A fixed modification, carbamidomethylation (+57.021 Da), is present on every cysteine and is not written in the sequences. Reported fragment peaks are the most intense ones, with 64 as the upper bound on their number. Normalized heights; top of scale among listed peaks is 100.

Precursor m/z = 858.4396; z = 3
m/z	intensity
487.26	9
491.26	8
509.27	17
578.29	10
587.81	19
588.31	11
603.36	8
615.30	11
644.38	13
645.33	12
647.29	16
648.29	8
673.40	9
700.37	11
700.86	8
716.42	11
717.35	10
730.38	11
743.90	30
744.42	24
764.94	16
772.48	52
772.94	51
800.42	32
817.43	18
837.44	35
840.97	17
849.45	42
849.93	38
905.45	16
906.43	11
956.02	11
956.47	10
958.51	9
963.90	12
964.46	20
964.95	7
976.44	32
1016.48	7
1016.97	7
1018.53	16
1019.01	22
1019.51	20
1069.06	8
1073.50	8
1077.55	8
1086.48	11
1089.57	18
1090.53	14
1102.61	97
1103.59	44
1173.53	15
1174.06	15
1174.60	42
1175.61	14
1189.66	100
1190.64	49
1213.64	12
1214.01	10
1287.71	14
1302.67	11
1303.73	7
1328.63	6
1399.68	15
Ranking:
* IELSSAQQTDVNLPFITADQTGPK: 90%
Formula: C112H181N29O40; Explained intensity: 16%; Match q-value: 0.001; Source protein: Chaperone protein DnaK (dnaK, A0A1E7YMD0); Residues: 271-294; Organism: Acidithiobacillus caldus; Precursor neutral mass: 2572.297 Da; Residues the ladder does not order: I1-T9, V11-N12, F15-I16, A18-Q20, T21-P23
Fragment matches: 1174.60 y11 | 587.81 y11^2 | 817.43 y8 | 1399.68 b13 | 1287.71 y12 | 1175.61 y11 13C | 1086.48 b20^2 | 716.42 y7 | 700.37 b13^2 | 956.02 b18-18^2 | 1214.01 b23^2 | 958.51 b9 | 1073.50 b10 | 1077.55 y10

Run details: The specimen is from Acidithiobacillus caldus. Experimental condition: material: planktonic cells. Digestion was done with trypsin. These spectra were measured on LTQ Orbitrap Elite. Low-resolution MS/MS; allow 0.5 m/z on fragment masses.